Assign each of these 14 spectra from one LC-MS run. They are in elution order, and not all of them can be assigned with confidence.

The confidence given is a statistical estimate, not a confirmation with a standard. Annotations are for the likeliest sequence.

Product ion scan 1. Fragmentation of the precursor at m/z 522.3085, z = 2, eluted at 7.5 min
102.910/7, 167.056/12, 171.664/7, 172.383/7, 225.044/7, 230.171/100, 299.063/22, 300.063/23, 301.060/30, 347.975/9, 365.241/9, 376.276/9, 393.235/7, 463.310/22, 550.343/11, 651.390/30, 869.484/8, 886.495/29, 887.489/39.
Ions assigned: no ion series assigned
Interpretation: unknown
Neutral mass: 1042.602 Da

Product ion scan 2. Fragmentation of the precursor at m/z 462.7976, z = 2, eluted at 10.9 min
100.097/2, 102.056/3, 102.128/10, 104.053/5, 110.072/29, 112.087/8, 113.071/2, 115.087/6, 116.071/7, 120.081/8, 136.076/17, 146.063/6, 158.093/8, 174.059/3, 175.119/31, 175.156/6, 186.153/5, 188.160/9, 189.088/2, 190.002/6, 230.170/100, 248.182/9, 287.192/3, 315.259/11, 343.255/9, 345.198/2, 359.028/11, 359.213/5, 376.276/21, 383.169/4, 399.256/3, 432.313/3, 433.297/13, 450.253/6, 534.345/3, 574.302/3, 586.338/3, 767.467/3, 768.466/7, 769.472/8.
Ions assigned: no ion series assigned
Interpretation: none found
Neutral mass: 923.581 Da

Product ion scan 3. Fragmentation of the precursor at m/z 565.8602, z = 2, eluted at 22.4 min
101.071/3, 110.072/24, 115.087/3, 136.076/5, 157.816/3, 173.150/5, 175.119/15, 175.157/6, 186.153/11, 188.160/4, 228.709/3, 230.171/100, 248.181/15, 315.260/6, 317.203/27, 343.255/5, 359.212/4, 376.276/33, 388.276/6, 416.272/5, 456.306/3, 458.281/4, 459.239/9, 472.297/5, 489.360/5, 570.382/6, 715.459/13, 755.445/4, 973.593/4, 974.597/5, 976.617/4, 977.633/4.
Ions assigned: no ion series assigned
Interpretation: no confident match
Neutral mass: 1129.706 Da

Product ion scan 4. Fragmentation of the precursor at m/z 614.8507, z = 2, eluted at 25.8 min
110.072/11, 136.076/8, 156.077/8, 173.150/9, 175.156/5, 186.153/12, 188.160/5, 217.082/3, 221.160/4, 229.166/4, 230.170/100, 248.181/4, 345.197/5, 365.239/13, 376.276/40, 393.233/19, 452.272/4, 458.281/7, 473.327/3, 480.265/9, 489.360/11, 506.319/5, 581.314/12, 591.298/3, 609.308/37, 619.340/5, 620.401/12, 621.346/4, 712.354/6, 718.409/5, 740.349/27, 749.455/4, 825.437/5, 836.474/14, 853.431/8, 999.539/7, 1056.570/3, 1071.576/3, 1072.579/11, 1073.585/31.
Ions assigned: no ion series assigned
Interpretation: no reliable match
Neutral mass: 1227.687 Da

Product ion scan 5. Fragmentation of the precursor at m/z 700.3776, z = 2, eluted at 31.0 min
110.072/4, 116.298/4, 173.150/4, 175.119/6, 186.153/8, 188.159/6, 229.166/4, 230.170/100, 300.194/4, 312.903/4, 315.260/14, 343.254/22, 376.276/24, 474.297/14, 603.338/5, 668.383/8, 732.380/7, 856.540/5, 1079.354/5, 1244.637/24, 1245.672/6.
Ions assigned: 376.28 (y1); 668.38 (y3); 343.25 (b1); 474.30 (b2); 603.34 (b3); 732.38 (b4); 315.26 (a1); 230.17 (cleaved tag)
Interpretation: [TMT6plex]-LMEEYEK[TMT6plex] - fair
Neutral mass: 1398.741 Da

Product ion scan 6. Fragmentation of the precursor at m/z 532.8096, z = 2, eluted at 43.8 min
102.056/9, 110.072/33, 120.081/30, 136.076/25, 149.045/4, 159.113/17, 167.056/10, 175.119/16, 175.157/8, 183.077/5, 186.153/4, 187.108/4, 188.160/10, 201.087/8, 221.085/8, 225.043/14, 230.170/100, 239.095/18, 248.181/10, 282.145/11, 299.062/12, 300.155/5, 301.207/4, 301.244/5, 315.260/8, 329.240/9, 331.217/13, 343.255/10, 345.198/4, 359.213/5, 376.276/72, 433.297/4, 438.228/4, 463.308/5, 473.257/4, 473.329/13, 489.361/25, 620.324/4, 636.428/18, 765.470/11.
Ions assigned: 376.28 (y1); 489.36 (y2); 636.43 (y3); 765.47 (y4); 201.09 (b2); 300.16 (b3); 183.08 (b2-H2O); 282.15 (b3-H2O); 102.06 (immonium E); 120.08 (immonium F); 230.17 (cleaved tag)
Interpretation: [Acetyl]-ASVEFIK[TMT6plex] - good
Modifications: acetylation on the N-terminus and a TMT 6/10/11-plex tag on K7
Formula: C47[13C]4H82N9[15N]O14
Neutral mass: 1063.605 Da

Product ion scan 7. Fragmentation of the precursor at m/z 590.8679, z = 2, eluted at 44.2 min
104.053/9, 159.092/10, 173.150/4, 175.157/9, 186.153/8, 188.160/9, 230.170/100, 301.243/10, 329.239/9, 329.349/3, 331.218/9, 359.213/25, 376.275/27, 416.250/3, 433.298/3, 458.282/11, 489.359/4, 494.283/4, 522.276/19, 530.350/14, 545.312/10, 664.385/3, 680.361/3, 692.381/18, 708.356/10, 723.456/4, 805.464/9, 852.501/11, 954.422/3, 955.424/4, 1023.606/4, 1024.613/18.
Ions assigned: no ion series assigned
Interpretation: unknown
Neutral mass: 1179.721 Da

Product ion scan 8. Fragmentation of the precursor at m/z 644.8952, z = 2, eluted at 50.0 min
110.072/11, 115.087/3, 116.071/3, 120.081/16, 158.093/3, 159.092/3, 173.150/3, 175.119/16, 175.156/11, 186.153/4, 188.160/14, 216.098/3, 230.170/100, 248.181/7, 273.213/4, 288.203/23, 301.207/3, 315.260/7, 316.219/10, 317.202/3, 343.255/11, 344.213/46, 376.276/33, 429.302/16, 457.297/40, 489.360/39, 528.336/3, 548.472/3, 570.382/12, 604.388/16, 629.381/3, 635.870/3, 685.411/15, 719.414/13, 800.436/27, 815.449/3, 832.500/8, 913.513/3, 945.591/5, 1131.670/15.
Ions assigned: 376.28 (y1); 489.36 (y2); 604.39 (y3); 719.41 (y4); 832.50 (y5); 945.59 (y6); 344.21 (b1); 457.30 (b2); 570.38 (b3); 685.41 (b4); 800.44 (b5); 913.51 (b6); 316.22 (a1); 429.30 (a2); 230.17 (cleaved tag)
Interpretation: [TMT6plex]-NLIDDLK[TMT6plex] - good
Modifications: a TMT 6/10/11-plex tag on the N-terminus and a TMT 6/10/11-plex tag on K7
Formula: C52[13C]8H103N11[15N]2O17
Neutral mass: 1287.776 Da

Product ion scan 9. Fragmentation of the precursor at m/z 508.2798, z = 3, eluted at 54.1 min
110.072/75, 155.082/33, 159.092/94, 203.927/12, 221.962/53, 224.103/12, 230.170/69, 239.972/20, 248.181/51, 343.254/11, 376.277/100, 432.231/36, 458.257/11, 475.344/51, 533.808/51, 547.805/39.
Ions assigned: no ion series assigned
Interpretation: no confident match
Neutral mass: 1521.818 Da

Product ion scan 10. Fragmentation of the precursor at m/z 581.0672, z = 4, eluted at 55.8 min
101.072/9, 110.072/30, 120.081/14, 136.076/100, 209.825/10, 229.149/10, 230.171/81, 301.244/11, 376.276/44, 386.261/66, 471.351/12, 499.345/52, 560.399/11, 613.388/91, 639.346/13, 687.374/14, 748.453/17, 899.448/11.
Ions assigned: no ion series assigned
Interpretation: unassigned
Neutral mass: 2320.240 Da

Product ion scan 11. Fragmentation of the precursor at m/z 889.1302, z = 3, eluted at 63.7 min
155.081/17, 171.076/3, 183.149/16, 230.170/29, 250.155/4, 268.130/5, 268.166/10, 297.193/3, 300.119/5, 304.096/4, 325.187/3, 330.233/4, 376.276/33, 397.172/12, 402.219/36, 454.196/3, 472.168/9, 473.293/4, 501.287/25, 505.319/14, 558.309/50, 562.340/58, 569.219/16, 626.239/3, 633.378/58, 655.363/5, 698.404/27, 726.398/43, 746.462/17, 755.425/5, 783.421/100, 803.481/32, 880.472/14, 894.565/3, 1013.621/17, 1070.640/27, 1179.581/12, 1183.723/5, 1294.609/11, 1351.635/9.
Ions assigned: no ion series assigned
Interpretation: unknown
Neutral mass: 2664.369 Da

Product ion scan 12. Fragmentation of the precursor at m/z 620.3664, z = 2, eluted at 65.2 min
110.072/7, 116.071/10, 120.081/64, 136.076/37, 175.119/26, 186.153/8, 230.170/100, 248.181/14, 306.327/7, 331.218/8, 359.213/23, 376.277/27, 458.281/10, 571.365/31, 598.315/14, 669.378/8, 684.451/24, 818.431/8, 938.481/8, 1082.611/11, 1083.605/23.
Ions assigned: 175.12 (y1); 669.38 (y5); 359.21 (b1); 458.28 (b2); 571.37 (b3); 684.45 (b4); 331.22 (a1); 120.08 (immonium F); 136.08 (immonium Y); 230.17 (cleaved tag)
Interpretation: [TMT6plex]-EVILFAYR - fair
Neutral mass: 1238.718 Da

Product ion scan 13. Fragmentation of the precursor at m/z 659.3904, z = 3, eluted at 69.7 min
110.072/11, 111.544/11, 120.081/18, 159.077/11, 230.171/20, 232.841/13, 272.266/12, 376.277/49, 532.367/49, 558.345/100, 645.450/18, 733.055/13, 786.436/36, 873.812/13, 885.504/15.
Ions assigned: no ion series assigned
Interpretation: none found
Neutral mass: 1975.149 Da

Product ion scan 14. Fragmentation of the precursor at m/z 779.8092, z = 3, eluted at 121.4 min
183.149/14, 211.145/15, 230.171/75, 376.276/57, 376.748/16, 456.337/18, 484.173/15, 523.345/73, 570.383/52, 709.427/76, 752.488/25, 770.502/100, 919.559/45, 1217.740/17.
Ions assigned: no ion series assigned
Interpretation: no reliable match
Neutral mass: 2336.406 Da

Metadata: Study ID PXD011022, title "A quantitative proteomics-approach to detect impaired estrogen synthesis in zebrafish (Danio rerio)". The origin of the sample is Danio rerio. Experimental condition: material: testis; time: 21 days exposure. Protein cleavage by trypsin. Instrument: Q Exactive.